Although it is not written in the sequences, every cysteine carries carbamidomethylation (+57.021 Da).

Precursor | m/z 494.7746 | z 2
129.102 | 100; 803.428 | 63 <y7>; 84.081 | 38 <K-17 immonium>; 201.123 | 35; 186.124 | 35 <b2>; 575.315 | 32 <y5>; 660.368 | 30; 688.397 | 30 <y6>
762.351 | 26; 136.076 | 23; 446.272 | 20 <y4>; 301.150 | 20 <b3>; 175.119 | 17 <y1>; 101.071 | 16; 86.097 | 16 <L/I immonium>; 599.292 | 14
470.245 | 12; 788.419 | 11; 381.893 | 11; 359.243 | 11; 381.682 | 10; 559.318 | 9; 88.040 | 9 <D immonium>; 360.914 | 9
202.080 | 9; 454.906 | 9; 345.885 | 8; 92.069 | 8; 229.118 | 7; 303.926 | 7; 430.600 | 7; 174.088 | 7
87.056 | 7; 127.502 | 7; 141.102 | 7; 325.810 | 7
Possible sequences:
1. GKDIETAVR (prob. 0.99)
Elemental formula: C41H73N13O15 | Calculated mass: 987.5349 Da | Mass error: -0.3 ppm | Intensity explained: 41% | From protein: Iron-sulfur cluster assembly scaffold protein (BATR1942_14255, A0ABM5M0Y0) | Residues: 82-90

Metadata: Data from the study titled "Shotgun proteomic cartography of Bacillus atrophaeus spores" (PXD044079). Biological source: Bacillus atrophaeus ATCC 9372. Conditions of this sample: strain: ATCC 9372; material: spores; extract: SDS-PAGE single band, trypsin digest. Proteolysis was carried out with trypsin. Acquisition was done on Q Exactive HF.